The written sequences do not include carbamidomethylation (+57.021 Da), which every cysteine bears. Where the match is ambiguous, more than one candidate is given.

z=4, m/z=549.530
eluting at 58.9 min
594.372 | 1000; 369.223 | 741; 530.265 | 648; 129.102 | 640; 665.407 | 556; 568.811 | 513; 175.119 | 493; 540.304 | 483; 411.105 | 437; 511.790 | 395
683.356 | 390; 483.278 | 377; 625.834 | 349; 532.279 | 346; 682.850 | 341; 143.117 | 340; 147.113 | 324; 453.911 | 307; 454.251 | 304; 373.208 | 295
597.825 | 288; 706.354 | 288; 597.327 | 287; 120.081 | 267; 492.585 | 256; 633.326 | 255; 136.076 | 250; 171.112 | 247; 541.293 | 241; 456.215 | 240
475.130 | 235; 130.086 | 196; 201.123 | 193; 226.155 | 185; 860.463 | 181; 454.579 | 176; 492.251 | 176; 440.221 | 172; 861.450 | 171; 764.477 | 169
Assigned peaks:
m/z 175.12: y1
m/z 369.22: y3
m/z 594.37: y5
m/z 665.41: y6
m/z 764.48: y7
m/z 483.28: y10++
m/z 511.79: y11++
m/z 540.30: y12++
m/z 568.81: y13++
m/z 597.33: y14++
m/z 625.83: y15++
m/z 682.85: y17++
m/z 171.11: b2
m/z 143.12: a2
m/z 226.16: internal PK
m/z 373.21: internal ASTL
m/z 597.83: y14++ isotope
m/z 683.36: y17++ isotope
Proposed peptide: VASTLTEEGGGGGGGGGSVAPKPPR
Estimated confidence: firm, 99%
PTMs: none; Share of listed intensity explained: 54%; Organism: Homo sapiens; Residues the ladder does not order: V1-A2, S3-E8, G16-S18, P21-K22

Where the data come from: Taxonomy: Homo sapiens. HEK293 protein digest; peptides focused on 7 cm IPG strips (pH 3-10 linear or other gradients), strips cut into pieces, peptides eluted and analysed by LC-MS/MS on a Q Exactive. Experimental condition: run type: fraction series; strain: HEK293; material: cells; dose: 250 µg peptide; fraction: 05. Cleavage enzyme: trypsin. For these spectra the fragmentation method was HCD.